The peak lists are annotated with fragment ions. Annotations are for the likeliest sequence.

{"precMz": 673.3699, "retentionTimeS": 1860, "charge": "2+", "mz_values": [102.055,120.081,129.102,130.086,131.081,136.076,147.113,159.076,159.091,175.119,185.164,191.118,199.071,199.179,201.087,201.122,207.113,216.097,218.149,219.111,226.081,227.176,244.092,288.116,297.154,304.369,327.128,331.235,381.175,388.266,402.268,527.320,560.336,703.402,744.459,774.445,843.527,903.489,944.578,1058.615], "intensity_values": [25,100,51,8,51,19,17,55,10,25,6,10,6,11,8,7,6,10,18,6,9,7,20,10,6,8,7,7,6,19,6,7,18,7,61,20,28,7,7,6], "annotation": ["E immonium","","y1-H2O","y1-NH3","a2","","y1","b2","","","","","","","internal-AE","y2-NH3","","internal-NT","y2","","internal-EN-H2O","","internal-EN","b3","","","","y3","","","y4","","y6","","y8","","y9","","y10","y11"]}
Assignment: SAENTVALSAALAK
How sure: 99%
Could also be: nothing close
Mods: none | Calculated monoisotopic mass: 1344.7249 Da | Precursor error: +0.3 ppm | Matched intensity: 59% | Bonds covered: 10 of 13 | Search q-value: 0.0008 | Protein: Uncharacterized protein (PCOR1329_LOCUS2325, A0ABN9PEX8) | Location: 55-68 | Residues the ladder does not order: S1-A2, A7-L8, S9-A10

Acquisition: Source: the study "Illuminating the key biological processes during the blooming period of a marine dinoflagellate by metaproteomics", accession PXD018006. Sampled organism(s): Prorocentrum donghaiense. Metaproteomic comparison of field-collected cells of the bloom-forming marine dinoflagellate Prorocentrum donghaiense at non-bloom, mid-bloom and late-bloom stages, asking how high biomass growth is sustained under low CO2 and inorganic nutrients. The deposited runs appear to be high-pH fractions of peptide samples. Sample details: material: cells (field phytoplankton); setting: coastal sea, dinoflagellate bloom area; extract: tryptic peptides, high-pH reversed-phase fraction. Protease used: trypsin. Instrument used: Q Exactive HF. Fragmentation used: HCD.